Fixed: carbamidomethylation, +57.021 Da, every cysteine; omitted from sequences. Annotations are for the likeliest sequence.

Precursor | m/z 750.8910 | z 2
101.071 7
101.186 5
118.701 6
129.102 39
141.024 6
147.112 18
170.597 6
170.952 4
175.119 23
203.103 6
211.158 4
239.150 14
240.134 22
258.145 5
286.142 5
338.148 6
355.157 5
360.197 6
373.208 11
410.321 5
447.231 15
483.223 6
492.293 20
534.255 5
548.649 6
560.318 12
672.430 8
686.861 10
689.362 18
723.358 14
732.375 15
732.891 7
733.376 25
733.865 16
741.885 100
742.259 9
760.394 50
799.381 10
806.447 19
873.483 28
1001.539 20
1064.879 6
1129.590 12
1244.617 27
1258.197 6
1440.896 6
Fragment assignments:
y1 +R: 175.12
y3 +GQ: 360.20
y4 +S: 447.23
y5 +L: 560.32
y6 +E: 689.36
y7 +A: 760.39
y8 +I: 873.48
y9 +Q: 1001.54
y10 +Q: 1129.59
y11 +D: 1244.62
y12^2 +K: 686.86
b2-H2O: 239.15
b2-NH3: 240.13
b3-NH3: 355.16
b4-NH3: 483.22
a1: 101.07
precursor-H2O^2: 741.89
internal-LSG: 258.15
What it could be:
1) QKDQQIAELSGQR	0.99
Modified residues: none
Calculated monoisotopic mass: 1499.7692 Da
Share of listed intensity explained: 57%
Bond coverage: 11 of 12
Protein: Voltage-gated hydrogen channel 1 (Mp_6g04450, A0AAF6BNG2)
Protein positions: 241-253
Protein's organism: Marchantia polymorpha

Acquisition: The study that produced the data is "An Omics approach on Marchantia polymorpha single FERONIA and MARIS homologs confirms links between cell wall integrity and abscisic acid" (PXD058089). Organism of origin: Marchantia polymorpha. Sample conditions: run type: fraction series; material: thallus with rhizoids; pooled conditions: Tak-1, Tak-2, Mpfer-1, Mpmri-1; extract: strong cation exchange fractionation; fraction: SCX fraction 7. The sample was digested using trypsin. Acquisition: HCD on Q Exactive Plus.